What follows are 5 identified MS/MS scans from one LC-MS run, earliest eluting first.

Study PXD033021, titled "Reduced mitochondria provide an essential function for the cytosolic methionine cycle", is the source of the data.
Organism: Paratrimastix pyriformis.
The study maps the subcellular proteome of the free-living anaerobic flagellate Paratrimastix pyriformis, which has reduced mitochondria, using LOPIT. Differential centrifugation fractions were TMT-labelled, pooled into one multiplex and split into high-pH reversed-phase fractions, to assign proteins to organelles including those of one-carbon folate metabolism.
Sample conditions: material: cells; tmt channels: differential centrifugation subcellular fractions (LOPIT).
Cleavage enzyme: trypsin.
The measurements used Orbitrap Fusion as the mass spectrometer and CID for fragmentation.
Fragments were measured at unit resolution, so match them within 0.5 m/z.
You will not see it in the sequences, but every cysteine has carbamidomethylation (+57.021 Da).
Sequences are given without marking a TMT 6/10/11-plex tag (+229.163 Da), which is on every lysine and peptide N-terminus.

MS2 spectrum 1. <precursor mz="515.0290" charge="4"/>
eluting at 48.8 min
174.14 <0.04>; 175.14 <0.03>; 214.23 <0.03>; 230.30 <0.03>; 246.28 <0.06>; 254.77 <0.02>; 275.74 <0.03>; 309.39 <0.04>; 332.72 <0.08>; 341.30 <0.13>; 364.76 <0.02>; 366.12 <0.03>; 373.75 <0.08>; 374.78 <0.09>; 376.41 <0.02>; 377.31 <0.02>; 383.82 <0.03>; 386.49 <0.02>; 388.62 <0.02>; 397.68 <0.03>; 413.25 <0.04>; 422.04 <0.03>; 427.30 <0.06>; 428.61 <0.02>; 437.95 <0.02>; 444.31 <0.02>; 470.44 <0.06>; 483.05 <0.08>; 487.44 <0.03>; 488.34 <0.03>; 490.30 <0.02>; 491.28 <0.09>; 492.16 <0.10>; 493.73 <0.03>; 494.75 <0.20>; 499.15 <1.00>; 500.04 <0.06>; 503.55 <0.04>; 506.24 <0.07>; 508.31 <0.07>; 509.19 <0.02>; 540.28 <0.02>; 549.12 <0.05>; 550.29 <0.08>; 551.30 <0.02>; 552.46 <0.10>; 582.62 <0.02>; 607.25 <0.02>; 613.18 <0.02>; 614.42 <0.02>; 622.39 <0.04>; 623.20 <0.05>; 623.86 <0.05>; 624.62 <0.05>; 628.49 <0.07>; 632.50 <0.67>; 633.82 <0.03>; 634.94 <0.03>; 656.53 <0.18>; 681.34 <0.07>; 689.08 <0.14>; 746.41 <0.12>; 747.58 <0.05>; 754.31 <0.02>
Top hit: M(ox)NW(kyn)ICKPVHTHR
Probability: 90%
Not ruled out: none in contention
Chemical formula: C84[13C]8H147N25[15N]2O22S2 | Protein match: Ribosomal protein L15 (PAPYR_7334, A0ABQ8UDB3) | Observed mass: 2056.087 Da
Interpreted peaks:
174.14 <0.04> = none; 175.14 <0.03> = none; 214.23 <0.03> = none; 230.30 <0.03> = none; 246.28 <0.06> = none; 254.77 <0.02> = none; 275.74 <0.03> = none; 309.39 <0.04> = none; 332.72 <0.08> = none; 341.30 <0.13> = b3^2+; 364.76 <0.02> = none; 366.12 <0.03> = none; 373.75 <0.08> = y6^2+; 374.78 <0.09> = none; 376.41 <0.02> = none; 377.31 <0.02> = none; 383.82 <0.03> = none; 386.49 <0.02> = none; 388.62 <0.02> = none; 397.68 <0.03> = none; 413.25 <0.04> = y3; 422.04 <0.03> = none; 427.30 <0.06> = none; 428.61 <0.02> = none; 437.95 <0.02> = none; 444.31 <0.02> = none; 470.44 <0.06> = none; 483.05 <0.08> = none; 487.44 <0.03> = none; 488.34 <0.03> = none; 490.30 <0.02> = none; 491.28 <0.09> = b2; 492.16 <0.10> = none; 493.73 <0.03> = none; 494.75 <0.20> = none; 499.15 <1.00> = none; 500.04 <0.06> = none; 503.55 <0.04> = none; 506.24 <0.07> = none; 508.31 <0.07> = none; 509.19 <0.02> = none; 540.28 <0.02> = none; 549.12 <0.05> = none; 550.29 <0.08> = y4; 551.30 <0.02> = y4 13C; 552.46 <0.10> = y7^2+; 582.62 <0.02> = none; 607.25 <0.02> = none; 613.18 <0.02> = none; 614.42 <0.02> = none; 622.39 <0.04> = none; 623.20 <0.05> = none; 623.86 <0.05> = none; 624.62 <0.05> = none; 628.49 <0.07> = none; 632.50 <0.67> = y8^2+; 633.82 <0.03> = none; 634.94 <0.03> = none; 656.53 <0.18> = b6^2+; 681.34 <0.07> = b3; 689.08 <0.14> = y9^2+; 746.41 <0.12> = y6; 747.58 <0.05> = y6 13C; 754.31 <0.02> = none

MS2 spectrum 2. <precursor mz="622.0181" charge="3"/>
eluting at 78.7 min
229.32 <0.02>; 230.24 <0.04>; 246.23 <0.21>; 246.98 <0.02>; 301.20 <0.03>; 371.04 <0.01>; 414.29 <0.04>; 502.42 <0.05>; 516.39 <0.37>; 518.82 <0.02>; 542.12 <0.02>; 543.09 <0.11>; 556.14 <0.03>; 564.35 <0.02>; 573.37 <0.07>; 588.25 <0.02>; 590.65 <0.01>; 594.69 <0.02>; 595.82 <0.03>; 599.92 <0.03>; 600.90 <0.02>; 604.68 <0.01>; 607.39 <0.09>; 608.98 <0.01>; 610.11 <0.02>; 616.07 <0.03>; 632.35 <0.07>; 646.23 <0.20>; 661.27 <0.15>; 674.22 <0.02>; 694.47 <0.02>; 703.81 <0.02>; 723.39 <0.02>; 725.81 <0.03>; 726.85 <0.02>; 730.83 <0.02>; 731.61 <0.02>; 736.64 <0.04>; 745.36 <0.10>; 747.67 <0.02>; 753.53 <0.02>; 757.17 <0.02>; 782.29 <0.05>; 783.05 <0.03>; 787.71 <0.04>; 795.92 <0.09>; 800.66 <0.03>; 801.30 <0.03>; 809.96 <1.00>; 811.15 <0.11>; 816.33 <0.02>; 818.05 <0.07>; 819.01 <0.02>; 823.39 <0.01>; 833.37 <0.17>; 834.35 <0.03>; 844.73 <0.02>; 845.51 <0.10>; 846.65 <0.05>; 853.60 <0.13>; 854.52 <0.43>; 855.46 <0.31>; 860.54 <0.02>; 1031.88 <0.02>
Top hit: ALEMKPYPTQ(deam)AR
Probability: 99%
Not ruled out: none in contention
Chemical formula: C78[13C]8H140N18[15N]2O23S | Observed mass: 1863.032 Da
Interpreted peaks:
229.32 <0.02> = none; 230.24 <0.04> = none; 246.23 <0.21> = y2; 246.98 <0.02> = none; 301.20 <0.03> = b1; 371.04 <0.01> = none; 414.29 <0.04> = b2; 502.42 <0.05> = none; 516.39 <0.37> = b5^2+; 518.82 <0.02> = none; 542.12 <0.02> = none; 543.09 <0.11> = b3; 556.14 <0.03> = none; 564.35 <0.02> = none; 573.37 <0.07> = y5; 588.25 <0.02> = none; 590.65 <0.01> = none; 594.69 <0.02> = none; 595.82 <0.03> = y8^2+; 599.92 <0.03> = none; 600.90 <0.02> = none; 604.68 <0.01> = none; 607.39 <0.09> = none; 608.98 <0.01> = none; 610.11 <0.02> = none; 616.07 <0.03> = none; 632.35 <0.07> = none; 646.23 <0.20> = b7^2+ or a4; 661.27 <0.15> = y9^2+; 674.22 <0.02> = b4; 694.47 <0.02> = none; 703.81 <0.02> = none; 723.39 <0.02> = none; 725.81 <0.03> = y10^2+; 726.85 <0.02> = none; 730.83 <0.02> = none; 731.61 <0.02> = none; 736.64 <0.04> = none; 745.36 <0.10> = b9^2+; 747.67 <0.02> = none; 753.53 <0.02> = none; 757.17 <0.02> = none; 782.29 <0.05> = none; 783.05 <0.03> = none; 787.71 <0.04> = none; 795.92 <0.09> = none; 800.66 <0.03> = none; 801.30 <0.03> = none; 809.96 <1.00> = b10^2+; 811.15 <0.11> = none; 816.33 <0.02> = none; 818.05 <0.07> = none; 819.01 <0.02> = none; 823.39 <0.01> = none; 833.37 <0.17> = y7; 834.35 <0.03> = y7 13C; 844.73 <0.02> = none; 845.51 <0.10> = b11^2+; 846.65 <0.05> = none; 853.60 <0.13> = none; 854.52 <0.43> = none; 855.46 <0.31> = none; 860.54 <0.02> = none; 1031.88 <0.02> = none

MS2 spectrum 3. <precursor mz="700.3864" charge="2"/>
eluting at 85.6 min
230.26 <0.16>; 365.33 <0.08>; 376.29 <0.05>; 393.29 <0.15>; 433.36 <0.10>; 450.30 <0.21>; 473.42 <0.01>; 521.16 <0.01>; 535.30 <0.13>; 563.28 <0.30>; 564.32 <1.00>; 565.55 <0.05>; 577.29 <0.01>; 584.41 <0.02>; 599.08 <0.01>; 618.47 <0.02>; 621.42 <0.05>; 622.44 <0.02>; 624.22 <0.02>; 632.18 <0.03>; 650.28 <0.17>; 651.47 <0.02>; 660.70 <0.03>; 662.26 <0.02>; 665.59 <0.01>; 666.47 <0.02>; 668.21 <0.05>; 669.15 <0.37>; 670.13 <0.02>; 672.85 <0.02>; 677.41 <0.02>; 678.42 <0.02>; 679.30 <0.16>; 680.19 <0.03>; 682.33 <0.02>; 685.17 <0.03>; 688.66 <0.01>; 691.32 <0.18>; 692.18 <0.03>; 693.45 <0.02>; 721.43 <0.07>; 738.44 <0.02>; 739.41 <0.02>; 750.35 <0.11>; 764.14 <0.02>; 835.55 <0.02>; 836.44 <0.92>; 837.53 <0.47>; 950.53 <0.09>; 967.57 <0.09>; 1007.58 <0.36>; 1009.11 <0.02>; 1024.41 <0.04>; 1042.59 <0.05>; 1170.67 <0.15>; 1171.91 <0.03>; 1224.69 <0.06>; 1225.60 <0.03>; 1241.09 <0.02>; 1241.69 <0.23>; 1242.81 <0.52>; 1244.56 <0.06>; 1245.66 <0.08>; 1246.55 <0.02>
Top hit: YGISADMGK
Probability: 99%
Not ruled out: none in contention
Chemical formula: C56[13C]8H104N12[15N]2O18S | Protein match: Calnexin 1 (PAPYR_8154, A0ABQ8UFE8) | Observed mass: 1398.758 Da | Specificity: one end was not made by the enzyme
Interpreted peaks:
230.26 <0.16> = none; 365.33 <0.08> = a1; 376.29 <0.05> = y1; 393.29 <0.15> = b1; 433.36 <0.10> = y2; 450.30 <0.21> = b2; 473.42 <0.01> = none; 521.16 <0.01> = none; 535.30 <0.13> = a3; 563.28 <0.30> = b3; 564.32 <1.00> = y3; 565.55 <0.05> = none; 577.29 <0.01> = none; 584.41 <0.02> = none; 599.08 <0.01> = none; 618.47 <0.02> = none; 621.42 <0.05> = none; 622.44 <0.02> = none; 624.22 <0.02> = none; 632.18 <0.03> = none; 650.28 <0.17> = b4; 651.47 <0.02> = b4 13C; 660.70 <0.03> = none; 662.26 <0.02> = y4-17; 665.59 <0.01> = none; 666.47 <0.02> = none; 668.21 <0.05> = none; 669.15 <0.37> = none; 670.13 <0.02> = none; 672.85 <0.02> = none; 677.41 <0.02> = none; 678.42 <0.02> = none; 679.30 <0.16> = y4; 680.19 <0.03> = y4 13C; 682.33 <0.02> = none; 685.17 <0.03> = none; 688.66 <0.01> = none; 691.32 <0.18> = parent-18^2+; 692.18 <0.03> = none; 693.45 <0.02> = a5; 721.43 <0.07> = b5; 738.44 <0.02> = none; 739.41 <0.02> = none; 750.35 <0.11> = y5; 764.14 <0.02> = none; 835.55 <0.02> = none; 836.44 <0.92> = b6; 837.53 <0.47> = none; 950.53 <0.09> = y7; 967.57 <0.09> = b7; 1007.58 <0.36> = y8; 1009.11 <0.02> = none; 1024.41 <0.04> = b8; 1042.59 <0.05> = none; 1170.67 <0.15> = none; 1171.91 <0.03> = none; 1224.69 <0.06> = none; 1225.60 <0.03> = none; 1241.09 <0.02> = none; 1241.69 <0.23> = none; 1242.81 <0.52> = none; 1244.56 <0.06> = none; 1245.66 <0.08> = none; 1246.55 <0.02> = none

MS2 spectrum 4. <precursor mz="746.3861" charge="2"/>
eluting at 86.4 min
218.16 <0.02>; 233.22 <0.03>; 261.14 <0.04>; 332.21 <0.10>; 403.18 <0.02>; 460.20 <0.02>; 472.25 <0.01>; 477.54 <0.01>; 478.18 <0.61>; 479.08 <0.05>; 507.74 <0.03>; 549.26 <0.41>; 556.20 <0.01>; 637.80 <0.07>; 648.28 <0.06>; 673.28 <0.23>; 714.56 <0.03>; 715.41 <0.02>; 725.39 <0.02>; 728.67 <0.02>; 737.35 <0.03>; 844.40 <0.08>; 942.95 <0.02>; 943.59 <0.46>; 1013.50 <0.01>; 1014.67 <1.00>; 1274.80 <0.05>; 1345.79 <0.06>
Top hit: ATNNDVVAPYAQ
Probability: 90%
Not ruled out: none in contention
Chemical formula: C62[13C]4H103N16[15N]O22 | Protein match: Glutamate dehydrogenase (PAPYR_6291, A0ABQ8UHX7) | Observed mass: 1490.758 Da | Specificity: one end was not made by the enzyme
Interpreted peaks:
218.16 <0.02> = y2; 233.22 <0.03> = none; 261.14 <0.04> = none; 332.21 <0.10> = none; 403.18 <0.02> = none; 460.20 <0.02> = y4-18; 472.25 <0.01> = none; 477.54 <0.01> = none; 478.18 <0.61> = y4; 479.08 <0.05> = y4 13C; 507.74 <0.03> = none; 549.26 <0.41> = y5; 556.20 <0.01> = none; 637.80 <0.07> = none; 648.28 <0.06> = y6; 673.28 <0.23> = none; 714.56 <0.03> = none; 715.41 <0.02> = none; 725.39 <0.02> = none; 728.67 <0.02> = none; 737.35 <0.03> = parent-18^2+; 844.40 <0.08> = b6; 942.95 <0.02> = none; 943.59 <0.46> = b7; 1013.50 <0.01> = none; 1014.67 <1.00> = b8; 1274.80 <0.05> = b10; 1345.79 <0.06> = b11

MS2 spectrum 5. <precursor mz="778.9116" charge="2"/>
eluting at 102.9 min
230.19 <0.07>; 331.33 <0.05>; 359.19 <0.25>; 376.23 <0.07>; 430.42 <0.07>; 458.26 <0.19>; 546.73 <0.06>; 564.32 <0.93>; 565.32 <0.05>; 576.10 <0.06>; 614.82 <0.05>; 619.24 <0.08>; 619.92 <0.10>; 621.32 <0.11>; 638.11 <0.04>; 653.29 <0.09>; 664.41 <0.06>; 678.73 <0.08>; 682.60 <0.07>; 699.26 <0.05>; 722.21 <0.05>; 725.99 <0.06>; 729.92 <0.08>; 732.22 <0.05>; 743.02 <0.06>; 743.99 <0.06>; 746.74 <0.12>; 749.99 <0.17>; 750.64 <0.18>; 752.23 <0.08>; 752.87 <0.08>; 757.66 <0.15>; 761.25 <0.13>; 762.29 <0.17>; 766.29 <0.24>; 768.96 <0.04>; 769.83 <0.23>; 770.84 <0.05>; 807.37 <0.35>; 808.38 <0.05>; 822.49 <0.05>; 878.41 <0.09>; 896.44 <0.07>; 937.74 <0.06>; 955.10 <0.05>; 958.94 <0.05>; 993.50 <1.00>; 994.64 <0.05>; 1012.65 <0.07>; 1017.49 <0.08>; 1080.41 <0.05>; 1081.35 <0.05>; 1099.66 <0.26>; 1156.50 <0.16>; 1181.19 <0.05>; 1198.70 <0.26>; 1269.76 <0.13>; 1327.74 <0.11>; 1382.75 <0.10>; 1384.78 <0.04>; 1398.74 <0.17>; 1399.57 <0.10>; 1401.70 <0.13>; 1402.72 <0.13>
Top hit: EVYEGADYILR
Probability: 99%
Not ruled out: none in contention
Chemical formula: C68[13C]4H110N15[15N]O22 | Protein match: Trafficking protein particle complex subunit 8 (PAPYR_5739, A0ABQ8UJE2) | Observed mass: 1555.809 Da | Specificity: one end was not made by the enzyme
Interpreted peaks:
230.19 <0.07> = none; 331.33 <0.05> = none; 359.19 <0.25> = b1; 376.23 <0.07> = none; 430.42 <0.07> = a2; 458.26 <0.19> = b2; 546.73 <0.06> = none; 564.32 <0.93> = y4; 565.32 <0.05> = y4 13C; 576.10 <0.06> = none; 614.82 <0.05> = none; 619.24 <0.08> = none; 619.92 <0.10> = none; 621.32 <0.11> = b3; 638.11 <0.04> = none; 653.29 <0.09> = none; 664.41 <0.06> = none; 678.73 <0.08> = none; 682.60 <0.07> = none; 699.26 <0.05> = none; 722.21 <0.05> = none; 725.99 <0.06> = none; 729.92 <0.08> = none; 732.22 <0.05> = none; 743.02 <0.06> = none; 743.99 <0.06> = none; 746.74 <0.12> = none; 749.99 <0.17> = none; 750.64 <0.18> = y6 or b4; 752.23 <0.08> = none; 752.87 <0.08> = none; 757.66 <0.15> = none; 761.25 <0.13> = none; 762.29 <0.17> = none; 766.29 <0.24> = none; 768.96 <0.04> = none; 769.83 <0.23> = parent-18^2+; 770.84 <0.05> = none; 807.37 <0.35> = y7; 808.38 <0.05> = y7 13C; 822.49 <0.05> = none; 878.41 <0.09> = b6; 896.44 <0.07> = none; 937.74 <0.06> = none; 955.10 <0.05> = none; 958.94 <0.05> = none; 993.50 <1.00> = b7; 994.64 <0.05> = b7 13C; 1012.65 <0.07> = none; 1017.49 <0.08> = none; 1080.41 <0.05> = none; 1081.35 <0.05> = none; 1099.66 <0.26> = y9; 1156.50 <0.16> = b8; 1181.19 <0.05> = none; 1198.70 <0.26> = y10; 1269.76 <0.13> = b9; 1327.74 <0.11> = none; 1382.75 <0.10> = b10; 1384.78 <0.04> = none; 1398.74 <0.17> = none; 1399.57 <0.10> = none; 1401.70 <0.13> = none; 1402.72 <0.13> = none